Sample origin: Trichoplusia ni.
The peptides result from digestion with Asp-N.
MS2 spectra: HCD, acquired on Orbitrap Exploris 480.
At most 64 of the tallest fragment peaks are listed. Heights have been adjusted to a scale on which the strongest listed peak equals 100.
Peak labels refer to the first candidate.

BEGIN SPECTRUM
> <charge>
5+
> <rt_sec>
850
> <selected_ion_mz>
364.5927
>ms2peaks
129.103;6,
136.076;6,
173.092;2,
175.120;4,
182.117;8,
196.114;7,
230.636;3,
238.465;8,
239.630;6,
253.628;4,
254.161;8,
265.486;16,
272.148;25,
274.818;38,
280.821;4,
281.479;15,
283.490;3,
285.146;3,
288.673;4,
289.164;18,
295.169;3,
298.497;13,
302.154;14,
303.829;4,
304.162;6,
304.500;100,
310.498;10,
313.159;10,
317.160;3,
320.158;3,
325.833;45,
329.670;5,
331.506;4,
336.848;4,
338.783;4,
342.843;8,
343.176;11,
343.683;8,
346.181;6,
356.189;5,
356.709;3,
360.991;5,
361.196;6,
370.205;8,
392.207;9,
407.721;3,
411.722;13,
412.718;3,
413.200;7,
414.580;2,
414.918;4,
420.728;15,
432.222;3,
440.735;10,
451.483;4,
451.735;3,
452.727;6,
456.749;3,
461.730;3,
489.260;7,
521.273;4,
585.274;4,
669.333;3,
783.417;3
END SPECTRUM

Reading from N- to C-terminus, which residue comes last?
Arginine (R).

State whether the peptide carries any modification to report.
None.

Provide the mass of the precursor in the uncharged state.
By the relation M = (m/z − 1.00728) × 5, M is 1817.927 Da.

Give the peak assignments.
175.120	y1
230.636	y3^2
238.465	b5^3
281.479	b6^3
304.162	y2
338.783	y13^5
343.683	y5^2
346.181	b8^3
360.991	p-H2O^5
392.207	y6^2
413.200	b6-NH3^2
432.222	y7-NH3^2
440.735	y7^2
461.730	b7-NH3^2
489.260	y8^2
669.333	y5-NH3
783.417	y6

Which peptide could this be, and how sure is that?
ERRDREPPPPERER (confidence 0.99)